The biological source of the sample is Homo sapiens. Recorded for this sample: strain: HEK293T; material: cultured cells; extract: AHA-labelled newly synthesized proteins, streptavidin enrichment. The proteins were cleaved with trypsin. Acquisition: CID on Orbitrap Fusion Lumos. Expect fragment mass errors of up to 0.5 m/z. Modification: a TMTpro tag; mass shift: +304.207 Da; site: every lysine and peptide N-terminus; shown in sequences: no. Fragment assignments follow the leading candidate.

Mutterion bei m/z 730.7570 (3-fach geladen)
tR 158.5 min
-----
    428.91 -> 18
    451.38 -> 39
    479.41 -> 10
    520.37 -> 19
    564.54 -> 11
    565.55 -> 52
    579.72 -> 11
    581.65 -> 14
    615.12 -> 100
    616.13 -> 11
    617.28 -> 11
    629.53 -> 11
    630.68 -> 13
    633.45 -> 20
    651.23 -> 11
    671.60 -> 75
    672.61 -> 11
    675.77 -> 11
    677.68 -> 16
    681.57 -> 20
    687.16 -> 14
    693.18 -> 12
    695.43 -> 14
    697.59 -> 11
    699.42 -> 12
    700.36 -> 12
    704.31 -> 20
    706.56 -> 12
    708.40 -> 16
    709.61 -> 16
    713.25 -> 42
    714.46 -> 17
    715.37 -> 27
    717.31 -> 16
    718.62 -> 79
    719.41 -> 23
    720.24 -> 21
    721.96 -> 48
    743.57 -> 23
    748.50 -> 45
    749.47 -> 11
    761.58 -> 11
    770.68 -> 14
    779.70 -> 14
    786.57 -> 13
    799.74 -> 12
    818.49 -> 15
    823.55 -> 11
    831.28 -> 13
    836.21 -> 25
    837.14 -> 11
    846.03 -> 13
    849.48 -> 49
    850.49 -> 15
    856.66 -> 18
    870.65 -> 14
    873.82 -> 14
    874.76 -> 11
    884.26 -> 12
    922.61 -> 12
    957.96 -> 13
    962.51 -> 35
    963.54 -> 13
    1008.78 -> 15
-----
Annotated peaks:
| m/z | ion |
|---|---|
| 615.12 | b9++ |
| 671.60 | b10++ |
| 565.55 | b8++ |
| 849.48 | y7+ |
| 721.96 | b11++ |
| 748.50 | y6+ |
| 713.25 | b11-H2O++ |
| 962.51 | y8+ |
| 836.21 | b13++ |
| 743.57 | b4+ |
| 633.45 | y5+ |
| 520.37 | y4+ |
| 856.66 | b5+ |
| 1008.78 | b16++ |
| 850.49 | y7+ M+1 |
| 779.70 | b12++ |
| 963.54 | y8+ M+1 |
| 617.28 | y11++ |
| 749.47 | y6+ M+1 |
Candidates, best first:
1. VLLIITDGVITDLDETR (99%)
Calculated monoisotopic mass: 2189.2480 Da
Explained intensity: 47%
Bond coverage: 10 of 16
Source protein: Copine-3 (CPNE3, O75131)
Residues: 422-438
Species: Homo sapiens
Cleavage: one end was not made by the enzyme